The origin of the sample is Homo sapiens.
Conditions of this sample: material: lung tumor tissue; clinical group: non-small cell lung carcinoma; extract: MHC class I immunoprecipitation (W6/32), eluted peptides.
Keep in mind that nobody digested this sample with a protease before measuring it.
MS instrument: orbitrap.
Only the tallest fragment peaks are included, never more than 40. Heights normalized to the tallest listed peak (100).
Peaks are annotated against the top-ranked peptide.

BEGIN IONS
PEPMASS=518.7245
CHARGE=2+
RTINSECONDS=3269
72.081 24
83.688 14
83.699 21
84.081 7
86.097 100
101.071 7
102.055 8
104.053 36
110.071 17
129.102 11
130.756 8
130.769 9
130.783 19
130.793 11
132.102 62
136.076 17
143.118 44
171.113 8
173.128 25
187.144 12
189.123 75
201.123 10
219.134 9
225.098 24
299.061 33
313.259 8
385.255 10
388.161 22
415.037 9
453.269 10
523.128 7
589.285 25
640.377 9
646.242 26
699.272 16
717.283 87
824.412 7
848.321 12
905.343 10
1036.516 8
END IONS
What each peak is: y1 = 132.102, y2 = 189.123, b2 = 225.098, b3 = 388.161, b5 = 646.242, b6 = 717.283, b7 = 848.321, b8 = 905.343, y2-H2O = 171.113, b6-H2O = 699.272, L/I immonium = 86.097, E immonium = 102.055, M immonium = 104.053, H immonium = 110.071, Y immonium = 136.076
First choice: SHYEEAMGL
Match probability: 99%
Not ruled out: none close
PTMs: none
Elemental formula: C44H65N11O16S
Precursor error: +1.3 ppm
Share of listed intensity explained: 59%
Protein: NFATC2-interacting protein (NFATC2IP, Q8NCF5)
Protein positions: 376-384
Stretches of unproven order: S1-H2